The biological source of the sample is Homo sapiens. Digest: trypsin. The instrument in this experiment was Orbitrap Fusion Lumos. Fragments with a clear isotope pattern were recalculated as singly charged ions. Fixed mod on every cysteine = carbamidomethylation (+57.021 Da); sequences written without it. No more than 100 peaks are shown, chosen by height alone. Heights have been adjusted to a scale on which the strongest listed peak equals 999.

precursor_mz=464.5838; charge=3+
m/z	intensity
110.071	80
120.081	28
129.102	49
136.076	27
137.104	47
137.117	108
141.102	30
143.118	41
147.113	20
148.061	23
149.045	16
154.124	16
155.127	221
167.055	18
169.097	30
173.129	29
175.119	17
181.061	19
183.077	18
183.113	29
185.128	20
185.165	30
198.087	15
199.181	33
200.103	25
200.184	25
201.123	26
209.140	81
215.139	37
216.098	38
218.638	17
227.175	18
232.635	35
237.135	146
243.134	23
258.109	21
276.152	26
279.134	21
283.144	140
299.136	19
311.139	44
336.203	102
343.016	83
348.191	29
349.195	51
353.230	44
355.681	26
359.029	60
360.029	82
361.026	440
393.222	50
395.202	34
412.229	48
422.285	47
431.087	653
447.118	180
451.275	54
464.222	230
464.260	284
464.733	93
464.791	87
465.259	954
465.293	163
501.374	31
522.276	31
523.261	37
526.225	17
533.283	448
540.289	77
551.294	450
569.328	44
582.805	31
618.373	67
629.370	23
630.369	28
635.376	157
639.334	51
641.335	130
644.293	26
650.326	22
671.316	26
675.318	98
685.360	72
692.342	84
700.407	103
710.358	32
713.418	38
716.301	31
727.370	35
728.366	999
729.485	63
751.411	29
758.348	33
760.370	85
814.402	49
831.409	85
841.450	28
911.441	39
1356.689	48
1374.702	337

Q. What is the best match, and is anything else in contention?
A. HVVQSISTQQEK[Label:13C(6)15N(2)] [almost certain, 99%]

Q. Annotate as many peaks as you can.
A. 110.071 imm H, 137.117 y1-H2O, 155.127 y1, 209.140 a2, 232.635 b4++, 237.135 b2, 276.152 b5++, 336.203 b3, 355.681 y6-H2O++, 395.202 y3-NH3, 412.229 y3, 522.276 y4-H2O, 523.261 y4-NH3, 533.283 b5-H2O, 540.289 y4, 551.294 b5, 641.335 y5, 710.358 y6-H2O, 728.366 y6, 751.411 b7, 841.450 y7